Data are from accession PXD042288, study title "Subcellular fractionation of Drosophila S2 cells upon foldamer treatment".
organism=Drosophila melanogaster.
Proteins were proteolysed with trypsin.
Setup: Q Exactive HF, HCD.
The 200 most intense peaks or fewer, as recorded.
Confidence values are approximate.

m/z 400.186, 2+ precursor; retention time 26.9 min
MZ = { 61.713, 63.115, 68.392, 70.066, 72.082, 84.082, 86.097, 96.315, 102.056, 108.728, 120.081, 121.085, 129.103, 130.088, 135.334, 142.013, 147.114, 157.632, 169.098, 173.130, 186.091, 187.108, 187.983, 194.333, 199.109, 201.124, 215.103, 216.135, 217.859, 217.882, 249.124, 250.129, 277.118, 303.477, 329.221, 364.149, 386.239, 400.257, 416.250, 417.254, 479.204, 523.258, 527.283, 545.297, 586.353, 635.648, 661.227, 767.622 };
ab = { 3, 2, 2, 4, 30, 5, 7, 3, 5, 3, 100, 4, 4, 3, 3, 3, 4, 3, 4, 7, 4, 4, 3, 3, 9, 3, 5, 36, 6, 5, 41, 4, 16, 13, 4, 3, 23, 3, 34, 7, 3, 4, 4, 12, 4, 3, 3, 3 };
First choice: EFSAAM[Oxidation]K
Match probability: 80%
Competing matches: another sequence or form - 20%
Assignments: 84.082 immonium K-NH3; 102.056 a1; 120.081 immonium F; 121.085 immonium F 13C; 129.103 y1-H2O; 130.088 y1-NH3; 147.114 y1; 249.124 a2; 250.129 a2 13C; 277.118 b2; 364.149 b3; 523.258 y5